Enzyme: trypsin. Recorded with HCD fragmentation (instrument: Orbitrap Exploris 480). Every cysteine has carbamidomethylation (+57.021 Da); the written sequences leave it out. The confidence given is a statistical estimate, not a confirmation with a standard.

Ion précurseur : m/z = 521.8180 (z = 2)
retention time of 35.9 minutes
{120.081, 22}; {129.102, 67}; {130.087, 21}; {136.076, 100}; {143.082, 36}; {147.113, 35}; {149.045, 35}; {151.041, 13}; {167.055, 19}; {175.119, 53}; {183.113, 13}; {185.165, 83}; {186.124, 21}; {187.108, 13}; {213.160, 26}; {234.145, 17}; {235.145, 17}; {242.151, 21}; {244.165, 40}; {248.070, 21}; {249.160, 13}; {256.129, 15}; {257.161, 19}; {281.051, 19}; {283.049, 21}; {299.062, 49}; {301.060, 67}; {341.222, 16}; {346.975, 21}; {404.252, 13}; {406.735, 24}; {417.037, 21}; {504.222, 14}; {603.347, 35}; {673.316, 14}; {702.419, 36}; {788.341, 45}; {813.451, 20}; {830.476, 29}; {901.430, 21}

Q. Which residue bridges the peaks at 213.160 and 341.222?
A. Delta = 128.062; match: glutamine (Q) (residue mass 128.059).

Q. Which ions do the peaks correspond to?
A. y1-H2O (129.102) | y1-NH3 (130.087) | y1 (147.113) | a2 (185.165) | b2 (213.160) | y2 (234.145) | b3 (341.222) | y4 (404.252) | y8-H2O++ (406.735) | y6 (603.347) | y7 (702.419) | y8-NH3 (813.451) | y8 (830.476)

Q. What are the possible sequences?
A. VLQVAQAVSK
Certainty: confident, 99%

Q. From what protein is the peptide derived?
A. RNA recognition motif-containing protein (NOP4, A0ABP0CL75, Sporothrix eucalyptigena), residues 449 to 458 (other genes whose proteins hold it: 1).

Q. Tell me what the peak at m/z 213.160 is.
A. The peak at m/z 213.160 comes from b2, that is, the first 2 residues (VL), charge 1+.

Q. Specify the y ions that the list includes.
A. y1, y2, y4, y6, y7 and y8.

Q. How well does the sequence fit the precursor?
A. The computed m/z is 521.8164; the error is therefore +3.1 ppm.